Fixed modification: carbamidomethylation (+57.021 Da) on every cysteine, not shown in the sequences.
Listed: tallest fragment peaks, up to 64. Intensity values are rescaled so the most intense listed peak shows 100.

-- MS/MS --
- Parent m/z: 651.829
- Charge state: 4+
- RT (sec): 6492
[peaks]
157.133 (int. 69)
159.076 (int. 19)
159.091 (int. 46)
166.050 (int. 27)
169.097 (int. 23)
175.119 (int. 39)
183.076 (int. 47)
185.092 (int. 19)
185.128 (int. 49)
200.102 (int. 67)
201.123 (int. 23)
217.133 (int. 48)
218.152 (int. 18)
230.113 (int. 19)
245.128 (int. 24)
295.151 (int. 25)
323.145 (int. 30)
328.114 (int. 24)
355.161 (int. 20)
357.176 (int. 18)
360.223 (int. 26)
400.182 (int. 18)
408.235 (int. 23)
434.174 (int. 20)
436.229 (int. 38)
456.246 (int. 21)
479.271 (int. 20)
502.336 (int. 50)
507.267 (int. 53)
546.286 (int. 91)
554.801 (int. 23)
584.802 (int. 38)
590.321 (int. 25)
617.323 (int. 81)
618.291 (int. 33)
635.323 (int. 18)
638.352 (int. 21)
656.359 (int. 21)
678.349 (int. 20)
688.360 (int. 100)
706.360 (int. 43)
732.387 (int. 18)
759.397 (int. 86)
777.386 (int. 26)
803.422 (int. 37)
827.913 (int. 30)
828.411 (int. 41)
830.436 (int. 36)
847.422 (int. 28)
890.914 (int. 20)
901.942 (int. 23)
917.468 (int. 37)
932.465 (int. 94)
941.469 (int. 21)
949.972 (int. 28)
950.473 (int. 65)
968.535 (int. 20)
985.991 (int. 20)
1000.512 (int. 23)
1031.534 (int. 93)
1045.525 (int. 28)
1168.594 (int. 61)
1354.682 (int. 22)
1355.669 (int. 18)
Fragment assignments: 175.119 (y1 +R); 502.336 (y4 +LTL); 732.387 (y6 +DD); 932.465 (y8 +EA); 1031.534 (y9 +V); 1168.594 (y10 +H); 584.802 (y10++); 1354.682 (y11 +W); 777.386 (y14++ +GAA); 827.913 (y15++ +T); 949.972 (y17++ +PF); 200.102 (b2 +AQ); 635.323 (b7); 706.360 (b8 +A); 803.422 (b9 +P); 950.473 (b10 +F); 507.267 (y9-H2O++); 941.469 (y17-NH3++); 183.076 (b2-NH3); 617.323 (b7-H2O); 618.291 (b7-NH3); 688.360 (b8-H2O); 828.411 (b17-NH3++); 159.076 (int. TG); 169.097 (int. AP); 217.133 (int. PF-CO); 230.113 (int. TGA); 245.128 (int. PF); 323.145 (int. GAGH); 159.091 (immonium W)
Shortlist:
#1 AQGAGHLAPFTGAAWHVEADDLTLR [almost certain, 99%]
Mods: none
Elemental formula: C116H174N34O35
Cleavages seen: 13 of 24
Protein: ATPase AAA-type core domain-containing protein (SPO3323, Q5LN89)
Residues: 231-255
Precursor neutral mass: 2603.287 Da
Looks chimeric with: ALGDVTVLAAGASAAAAGEAAAK/3 at m/z 652.68, with 185.128 (b2); 218.152 (y2); 357.176 (b4); 360.223 (y4); 456.246 (b5); 546.286 (y6); 656.359 (b7); 759.397 (y9); 830.436 (y10); 917.468 (y11); 968.535 (b11); 1045.525 (y13)

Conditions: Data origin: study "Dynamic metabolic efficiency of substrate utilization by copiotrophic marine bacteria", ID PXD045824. Organisms in this study: Alteromonas macleodii and Ruegeria pomeroyi DSS-3. Proteins were cut into peptides with trypsin. Spectrometer: Orbitrap Fusion.